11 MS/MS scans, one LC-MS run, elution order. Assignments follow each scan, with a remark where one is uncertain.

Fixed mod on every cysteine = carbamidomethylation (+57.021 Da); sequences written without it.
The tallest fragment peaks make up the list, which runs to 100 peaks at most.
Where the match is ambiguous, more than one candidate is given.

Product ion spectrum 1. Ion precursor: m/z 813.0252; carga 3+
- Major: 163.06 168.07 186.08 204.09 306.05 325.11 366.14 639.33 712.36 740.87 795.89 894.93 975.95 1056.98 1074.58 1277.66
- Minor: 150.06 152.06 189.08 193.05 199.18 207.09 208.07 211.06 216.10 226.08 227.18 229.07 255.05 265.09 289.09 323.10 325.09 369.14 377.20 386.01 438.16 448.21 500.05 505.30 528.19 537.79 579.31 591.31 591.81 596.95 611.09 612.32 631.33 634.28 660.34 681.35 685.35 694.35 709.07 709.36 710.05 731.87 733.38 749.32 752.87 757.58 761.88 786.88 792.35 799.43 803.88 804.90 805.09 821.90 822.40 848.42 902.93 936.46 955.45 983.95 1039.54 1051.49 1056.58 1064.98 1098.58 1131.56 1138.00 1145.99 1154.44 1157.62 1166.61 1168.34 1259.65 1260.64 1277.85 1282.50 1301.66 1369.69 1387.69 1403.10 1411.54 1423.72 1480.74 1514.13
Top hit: LIDNN(+1362.48)KTEK
Assignment confidence: 0.90
Other contenders: -
Mass error: +0.5 ppm | Backbone bonds with an ion: 5 of 8 | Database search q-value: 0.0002
Assigned peaks:
mz,ion
168.07,ox HexNAc-2H2O
186.08,ox HexNAc-H2O
199.18,a2
204.09,ox HexNAc
227.18,b2
366.14,ox HexHexNAc
377.20,y3
505.30,y4
528.19,ox Hex2HexNAc
537.79,Y0²⁺
639.33,Y1²⁺
681.35,b6-NH3
712.36,Y1+Fuc²⁺
733.38,y6
740.87,Y2²⁺
799.43,b7
821.90,Y3²⁺
822.40,Y3²⁺ isotope
848.42,y7
902.93,Y4²⁺
983.95,Y5²⁺
1074.58,Y0
1277.66,Y1
1423.72,Y1+Fuc
1480.74,Y2

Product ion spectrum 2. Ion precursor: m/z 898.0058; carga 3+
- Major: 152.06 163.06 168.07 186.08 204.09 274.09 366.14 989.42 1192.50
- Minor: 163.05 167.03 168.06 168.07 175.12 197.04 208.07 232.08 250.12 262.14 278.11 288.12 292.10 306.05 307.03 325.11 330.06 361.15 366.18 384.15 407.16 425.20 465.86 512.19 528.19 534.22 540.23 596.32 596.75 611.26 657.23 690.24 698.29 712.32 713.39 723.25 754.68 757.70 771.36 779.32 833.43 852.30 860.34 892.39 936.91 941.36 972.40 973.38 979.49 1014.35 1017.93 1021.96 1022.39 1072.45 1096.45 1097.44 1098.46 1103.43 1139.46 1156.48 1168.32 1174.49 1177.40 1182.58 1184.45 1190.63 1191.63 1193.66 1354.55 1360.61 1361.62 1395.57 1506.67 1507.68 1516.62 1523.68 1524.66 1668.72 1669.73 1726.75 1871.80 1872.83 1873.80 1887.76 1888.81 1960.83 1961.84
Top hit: NYTADYDK, glycosylated (about 1703 Da of glycan, composition uncertain)
Assignment confidence: 0.90
Other contenders: -
Assigned peaks:
mz,ion
168.07,ox HexNAc-2H2O
186.08,ox HexNAc-H2O
204.09,ox HexNAc
250.12,a2
262.14,y2
278.11,b2
288.12,int. TAD
361.15,b3-H2O
366.14,ox HexHexNAc
425.20,y3
465.86,Y2³⁺
528.19,ox Hex2HexNAc
540.23,y4
596.75,Y1²⁺
611.26,y5
698.29,Y2²⁺
712.32,y6
779.32,Y3²⁺
860.34,Y4²⁺
941.36,Y5²⁺
989.42,Y0
1192.50,Y1
1395.57,Y2

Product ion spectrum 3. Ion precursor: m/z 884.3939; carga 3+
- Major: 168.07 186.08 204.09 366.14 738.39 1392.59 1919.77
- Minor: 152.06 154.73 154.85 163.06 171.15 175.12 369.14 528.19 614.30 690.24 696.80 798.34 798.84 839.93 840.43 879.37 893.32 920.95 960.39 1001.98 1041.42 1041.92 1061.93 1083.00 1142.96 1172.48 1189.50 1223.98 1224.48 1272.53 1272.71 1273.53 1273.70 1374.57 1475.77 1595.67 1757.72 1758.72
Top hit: unidentified

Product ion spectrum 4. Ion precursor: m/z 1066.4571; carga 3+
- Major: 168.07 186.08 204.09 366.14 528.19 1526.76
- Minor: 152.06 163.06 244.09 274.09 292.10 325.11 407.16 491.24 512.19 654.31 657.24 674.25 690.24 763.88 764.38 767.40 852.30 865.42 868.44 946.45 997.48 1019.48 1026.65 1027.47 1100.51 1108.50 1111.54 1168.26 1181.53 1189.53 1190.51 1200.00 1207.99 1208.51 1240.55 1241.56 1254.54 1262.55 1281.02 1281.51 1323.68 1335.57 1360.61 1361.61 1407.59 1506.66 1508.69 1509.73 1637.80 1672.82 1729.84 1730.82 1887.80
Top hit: IVNETLYENTK plus an N-glycan near 1874 Da; its composition is open
Assignment confidence: 0.90
Other contenders: -
Assigned peaks:
mz,ion
168.07,ox HexNAc-2H2O
186.08,ox HexNAc-H2O
204.09,ox HexNAc
244.09,int. NE
366.14,ox HexHexNAc
491.24,y4
512.19,ox HexHexNAcFuc
528.19,ox Hex2HexNAc
654.31,y5
763.88,Y1²⁺
764.38,Y1²⁺ isotope
767.40,y6
865.42,Y2²⁺
868.44,y7
946.45,Y3²⁺
997.48,y8
1027.47,Y4²⁺
1108.50,Y5²⁺
1323.68,Y0
1526.76,Y1
1672.82,Y1+Fuc
1729.84,Y2

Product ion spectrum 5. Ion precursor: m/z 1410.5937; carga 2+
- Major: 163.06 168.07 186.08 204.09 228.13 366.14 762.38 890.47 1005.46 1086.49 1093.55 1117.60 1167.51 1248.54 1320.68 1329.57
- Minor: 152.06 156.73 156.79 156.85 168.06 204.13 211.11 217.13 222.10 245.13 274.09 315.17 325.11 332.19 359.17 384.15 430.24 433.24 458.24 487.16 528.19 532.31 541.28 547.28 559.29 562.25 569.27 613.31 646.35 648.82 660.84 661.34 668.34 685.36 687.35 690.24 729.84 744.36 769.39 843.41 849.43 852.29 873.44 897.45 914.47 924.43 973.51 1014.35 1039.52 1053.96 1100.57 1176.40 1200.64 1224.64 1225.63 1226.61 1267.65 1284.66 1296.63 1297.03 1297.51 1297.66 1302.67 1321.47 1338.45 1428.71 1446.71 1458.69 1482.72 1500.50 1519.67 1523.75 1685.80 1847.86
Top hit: VQPFN(+1702.58)VTQGK
Assignment confidence: 0.90
Other contenders: -
Mass error: -0.4 ppm | Backbone bonds with an ion: 6 of 9 | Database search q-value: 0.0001
Assigned peaks:
mz,ion
168.07,ox HexNAc-2H2O
186.08,ox HexNAc-H2O
204.09,ox HexNAc
204.13,y2
211.11,b2-NH3
217.13,int. PF-CO
228.13,b2
245.13,int. PF
315.17,y3-NH3
332.19,y3
359.17,int. PFN
366.14,ox HexHexNAc
433.24,y4
458.24,int. PFNV
528.19,ox Hex2HexNAc
532.31,y5
559.29,int. PFNVT
569.27,b5-NH3
646.35,y6
660.84,Y1²⁺
668.34,b6-NH3
685.36,b6
687.35,int. PFNVTQ
762.38,Y2²⁺
769.39,b7-NH3
843.41,Y3²⁺
873.44,y8-NH3
890.47,y8
897.45,b8-NH3
914.47,b8
924.43,Y4²⁺
1005.46,Y5²⁺
1117.60,Y0
1320.68,Y1
1523.75,Y2
1685.80,Y3
1847.86,Y4

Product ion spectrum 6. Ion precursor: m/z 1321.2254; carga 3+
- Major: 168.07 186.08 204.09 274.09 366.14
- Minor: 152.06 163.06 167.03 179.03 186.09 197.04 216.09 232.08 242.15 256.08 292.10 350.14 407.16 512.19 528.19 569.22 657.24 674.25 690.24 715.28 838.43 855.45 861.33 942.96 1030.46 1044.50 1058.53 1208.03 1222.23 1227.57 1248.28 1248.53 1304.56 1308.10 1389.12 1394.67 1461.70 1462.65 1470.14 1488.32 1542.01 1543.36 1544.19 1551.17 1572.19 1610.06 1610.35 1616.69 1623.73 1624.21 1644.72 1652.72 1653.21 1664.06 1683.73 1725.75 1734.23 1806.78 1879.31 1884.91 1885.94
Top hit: no reliable match

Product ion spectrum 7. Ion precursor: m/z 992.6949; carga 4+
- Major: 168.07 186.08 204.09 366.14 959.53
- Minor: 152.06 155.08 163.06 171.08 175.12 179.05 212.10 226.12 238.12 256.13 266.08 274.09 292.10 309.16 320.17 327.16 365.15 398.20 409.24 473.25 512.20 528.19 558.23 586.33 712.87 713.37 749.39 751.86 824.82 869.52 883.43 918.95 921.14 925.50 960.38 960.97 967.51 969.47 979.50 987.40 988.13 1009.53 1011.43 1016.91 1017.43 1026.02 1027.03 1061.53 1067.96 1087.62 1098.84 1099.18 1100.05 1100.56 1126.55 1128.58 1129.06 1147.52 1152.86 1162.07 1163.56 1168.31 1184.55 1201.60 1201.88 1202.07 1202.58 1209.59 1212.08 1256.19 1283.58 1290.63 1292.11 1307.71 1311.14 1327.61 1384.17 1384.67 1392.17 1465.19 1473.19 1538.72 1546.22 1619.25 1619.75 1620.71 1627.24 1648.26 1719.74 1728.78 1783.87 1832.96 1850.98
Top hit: no reliable match

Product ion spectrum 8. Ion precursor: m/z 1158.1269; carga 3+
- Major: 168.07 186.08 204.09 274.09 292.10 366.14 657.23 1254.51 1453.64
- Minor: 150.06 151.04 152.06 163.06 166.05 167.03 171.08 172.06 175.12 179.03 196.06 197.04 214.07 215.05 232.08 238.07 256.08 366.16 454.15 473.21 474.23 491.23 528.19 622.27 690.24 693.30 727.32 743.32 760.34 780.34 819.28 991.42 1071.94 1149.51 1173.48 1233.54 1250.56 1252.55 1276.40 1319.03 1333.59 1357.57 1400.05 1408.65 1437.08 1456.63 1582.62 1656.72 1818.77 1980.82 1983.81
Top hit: LGNWSAMPSCK plus an N-glycan near 2222 Da; its composition is open
Assignment confidence: 0.90
Other contenders: -
Assigned peaks:
mz,ion
168.07,ox HexNAc-2H2O
186.08,ox HexNAc-H2O
204.09,ox HexNAc
274.09,ox NeuAc-H2O
292.10,ox NeuAc
366.14,ox HexHexNAc
473.21,y4-H2O
491.23,y4
528.19,ox Hex2HexNAc
622.27,y5
657.23,ox HexHexNAcNeuAc
693.30,y6
727.32,Y1²⁺
743.32,b7-NH3
760.34,b7
780.34,y7
1071.94,Y5²⁺
1250.56,Y0
1453.64,Y1
1656.72,Y2
1818.77,Y3
1980.82,Y4

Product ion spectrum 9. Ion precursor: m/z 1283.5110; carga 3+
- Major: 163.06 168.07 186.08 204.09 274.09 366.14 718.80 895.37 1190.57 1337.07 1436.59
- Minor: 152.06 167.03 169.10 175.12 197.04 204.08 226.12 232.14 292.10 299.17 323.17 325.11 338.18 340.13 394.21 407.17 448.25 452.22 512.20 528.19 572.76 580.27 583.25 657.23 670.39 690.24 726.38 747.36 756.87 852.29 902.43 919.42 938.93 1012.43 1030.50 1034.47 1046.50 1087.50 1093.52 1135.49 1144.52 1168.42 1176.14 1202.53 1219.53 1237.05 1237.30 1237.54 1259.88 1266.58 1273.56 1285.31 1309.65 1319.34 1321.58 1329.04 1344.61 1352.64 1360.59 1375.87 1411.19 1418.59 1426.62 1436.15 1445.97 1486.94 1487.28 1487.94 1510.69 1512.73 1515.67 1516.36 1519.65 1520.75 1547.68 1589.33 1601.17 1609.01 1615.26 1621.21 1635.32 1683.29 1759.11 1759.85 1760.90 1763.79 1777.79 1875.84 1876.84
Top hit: no peptide assigned

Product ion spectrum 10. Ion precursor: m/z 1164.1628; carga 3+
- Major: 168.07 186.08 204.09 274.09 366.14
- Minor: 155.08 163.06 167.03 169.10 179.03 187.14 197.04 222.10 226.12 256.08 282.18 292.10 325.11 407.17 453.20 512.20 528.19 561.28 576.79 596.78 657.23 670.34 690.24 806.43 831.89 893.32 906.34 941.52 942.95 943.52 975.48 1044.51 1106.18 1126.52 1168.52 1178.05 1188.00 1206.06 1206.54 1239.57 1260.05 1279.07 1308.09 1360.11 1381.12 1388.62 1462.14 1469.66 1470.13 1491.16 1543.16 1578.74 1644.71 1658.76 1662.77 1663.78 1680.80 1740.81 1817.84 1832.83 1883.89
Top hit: TLLNASCDNMLMGIK, glycosylated (about 1810 Da of glycan, composition uncertain)
Assignment confidence: 0.90
Other contenders: -
Assigned peaks:
mz,ion
168.07,ox HexNAc-2H2O
186.08,ox HexNAc-H2O
187.14,a2
204.09,ox HexNAc
366.14,ox HexHexNAc
512.20,ox HexHexNAcFuc
528.19,ox Hex2HexNAc
806.43,y7
1168.52,y10
1206.06,Y4²⁺
1239.57,y11
1680.80,Y0
1883.89,Y1

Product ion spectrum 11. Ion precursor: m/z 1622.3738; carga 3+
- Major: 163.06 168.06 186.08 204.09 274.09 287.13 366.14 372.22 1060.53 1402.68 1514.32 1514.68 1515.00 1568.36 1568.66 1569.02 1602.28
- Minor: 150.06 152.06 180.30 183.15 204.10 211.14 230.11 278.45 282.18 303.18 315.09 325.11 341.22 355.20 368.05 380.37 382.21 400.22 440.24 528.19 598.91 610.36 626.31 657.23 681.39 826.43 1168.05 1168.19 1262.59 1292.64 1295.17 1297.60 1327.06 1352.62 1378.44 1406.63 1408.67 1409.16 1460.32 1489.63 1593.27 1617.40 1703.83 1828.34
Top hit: SAAGLPIAPCGAIANSLFN(+1864.63)DSFSLWHQR
Assignment confidence: 0.90
Other contenders: -
Mass error: -1.2 ppm | Backbone bonds with an ion: 10 of 27 | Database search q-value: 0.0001
Assigned peaks:
mz,ion
168.06,ox HexNAc-2H2O
183.15,int. LP-CO
186.08,ox HexNAc-H2O
204.09,ox HexNAc
211.14,int. LP
230.11,b3
282.18,int. PIA
287.13,b4
303.18,y2
366.14,ox HexHexNAc
372.22,a5
382.21,b5-H2O
400.22,b5
440.24,y3
528.19,ox Hex2HexNAc
610.36,b7
626.31,y4
681.39,b8
826.43,y6
1060.53,y8
1602.28,Y1²⁺
1703.83,Y2²⁺

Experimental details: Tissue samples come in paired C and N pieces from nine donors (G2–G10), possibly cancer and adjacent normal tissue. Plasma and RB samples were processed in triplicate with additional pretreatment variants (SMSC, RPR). Enzyme: trypsin. Precursors were fragmented using HCD.